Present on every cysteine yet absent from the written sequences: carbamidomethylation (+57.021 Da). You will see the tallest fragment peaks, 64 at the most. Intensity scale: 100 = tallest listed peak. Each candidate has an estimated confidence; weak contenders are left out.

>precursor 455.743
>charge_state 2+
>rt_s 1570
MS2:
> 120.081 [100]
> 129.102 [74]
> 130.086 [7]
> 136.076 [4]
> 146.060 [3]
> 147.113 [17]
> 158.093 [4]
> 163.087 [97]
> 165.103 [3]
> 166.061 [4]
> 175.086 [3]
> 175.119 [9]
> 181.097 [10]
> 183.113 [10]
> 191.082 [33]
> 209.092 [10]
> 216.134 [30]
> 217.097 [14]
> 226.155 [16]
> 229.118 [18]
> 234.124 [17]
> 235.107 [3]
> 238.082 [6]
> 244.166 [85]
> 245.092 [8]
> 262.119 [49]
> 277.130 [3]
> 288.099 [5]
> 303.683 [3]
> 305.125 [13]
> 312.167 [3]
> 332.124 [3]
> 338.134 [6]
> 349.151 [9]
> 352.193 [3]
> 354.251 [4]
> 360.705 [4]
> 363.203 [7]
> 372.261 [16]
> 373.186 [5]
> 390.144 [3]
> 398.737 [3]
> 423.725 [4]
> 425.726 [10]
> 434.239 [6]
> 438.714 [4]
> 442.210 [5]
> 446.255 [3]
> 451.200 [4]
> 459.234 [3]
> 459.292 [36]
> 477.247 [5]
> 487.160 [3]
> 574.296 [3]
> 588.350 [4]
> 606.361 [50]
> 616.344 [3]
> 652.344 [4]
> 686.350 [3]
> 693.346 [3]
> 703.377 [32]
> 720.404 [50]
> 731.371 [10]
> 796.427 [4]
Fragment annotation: y1 at 147.113; y2 at 244.166; y3 at 372.261; y4 at 459.292; y5 at 606.361; y5^2 at 303.683; y6 at 720.404; y6^2 at 360.705; b1 at 191.082; b2 at 305.125; y1-H2O at 129.102; y1-NH3 at 130.086; y2-H2O at 226.155; y3-H2O at 354.251; y5-H2O at 588.350; y6-NH3 at 703.377; y6-NH3^2 at 352.193; b2-NH3 at 288.099; a1 at 163.087; a2 at 277.130; internal SK at 216.134; internal FS-H2O at 217.097; internal NF-CO at 234.124; internal FS at 235.107; internal NF at 262.119; internal NFS at 349.151; internal FSK at 363.203; internal NFSK at 477.247; immonium F at 120.081
Assignment: (carb)-FNFSKPK, 0.99
Intensity explained: 81%; From protein: Neuroblast differentiation-associated protein AHNAK (AHNAK, Q09666); Precursor neutral mass: 909.471 Da; Stretches of unproven order: none

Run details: Organism: Homo sapiens. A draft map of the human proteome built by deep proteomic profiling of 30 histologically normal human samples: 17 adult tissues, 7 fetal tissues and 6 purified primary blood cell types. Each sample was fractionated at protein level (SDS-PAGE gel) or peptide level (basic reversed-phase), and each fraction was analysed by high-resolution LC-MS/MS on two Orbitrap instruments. Conditions of this sample: clinical group: histologically normal; time: adult; material: natural killer cells; extract: basic reversed-phase peptide fractionation; method: basic reversed-phase fractionation, LTQ Orbitrap Elite; fraction: 08. The sample was digested using trypsin. Peptide fragmentation: HCD.